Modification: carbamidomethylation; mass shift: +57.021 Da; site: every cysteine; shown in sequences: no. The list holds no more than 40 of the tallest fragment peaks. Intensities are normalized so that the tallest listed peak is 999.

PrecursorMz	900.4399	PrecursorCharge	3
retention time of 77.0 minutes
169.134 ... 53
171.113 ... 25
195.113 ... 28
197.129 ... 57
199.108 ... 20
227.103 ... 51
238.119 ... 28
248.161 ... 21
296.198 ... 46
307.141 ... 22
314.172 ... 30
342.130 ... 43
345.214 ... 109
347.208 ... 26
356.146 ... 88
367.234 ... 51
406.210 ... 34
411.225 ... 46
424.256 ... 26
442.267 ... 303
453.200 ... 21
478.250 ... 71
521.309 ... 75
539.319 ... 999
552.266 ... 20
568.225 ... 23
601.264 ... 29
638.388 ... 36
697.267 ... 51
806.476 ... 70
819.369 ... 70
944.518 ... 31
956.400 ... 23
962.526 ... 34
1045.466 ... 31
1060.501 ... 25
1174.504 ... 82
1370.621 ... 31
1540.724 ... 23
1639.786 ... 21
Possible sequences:
  FAKMPDEPEEPVVAVSS[Phospho]PAVPPPTK (medium, 75%)
  FAKMPDEPEEPVVAVS[Phospho]SPAVPPPTK (very low, 25%)
The site of the modification is ambiguous.
Protein match: Bromodomain-containing protein 4 (BRD4, O60885); Position in protein: 454-478; Precursor neutral mass: 2698.298 Da
Assignments for the first candidate: 169.13 int(PV-CO) | 171.11 int(VA) | 195.11 int(PP) | 197.13 int(PV) | 199.11 int(PT) | 227.10 int(EP) | 248.16 y2 | 296.20 int(PVV) | 342.13 int(PDE) | 345.21 y3 | 347.21 b3 | 356.15 int(EPE) | 367.23 int(PVVA) | 424.26 y4-H2O | 442.27 y4 | 453.20 int(PEEP) | 478.25 b4 | 521.31 y5-H2O | 539.32 y5 | 552.27 int(PEEPV) | 568.23 int(PDEPE) | 638.39 y6 | 697.27 int(PDEPEE) | 806.48 y8 | 819.37 b7 | 962.53 y10-H3PO4 | 1045.47 b9 | 1060.50 y10 | 1174.50 b10 | 1370.62 b12 | 1540.72 b14 | 1639.79 b15

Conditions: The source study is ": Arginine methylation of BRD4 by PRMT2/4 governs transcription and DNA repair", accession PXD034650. In terms of species, the sample is from Homo sapiens. Myc-BRD4 immunoprecipitated from transfected HEK293T, SDS-PAGE band excised, in-gel trypsin digestion; nanoLC C18 (50 cm) 180 min gradient on Orbitrap Fusion Lumos, DDA with alternating HCD/ETD. The sample: strain: HEK293T; material: Myc-BRD4 immunoprecipitate gel band; genotype: overexpression of Myc-BRD4. Cleavage enzyme: trypsin. Measured on Orbitrap Fusion Lumos (HCD).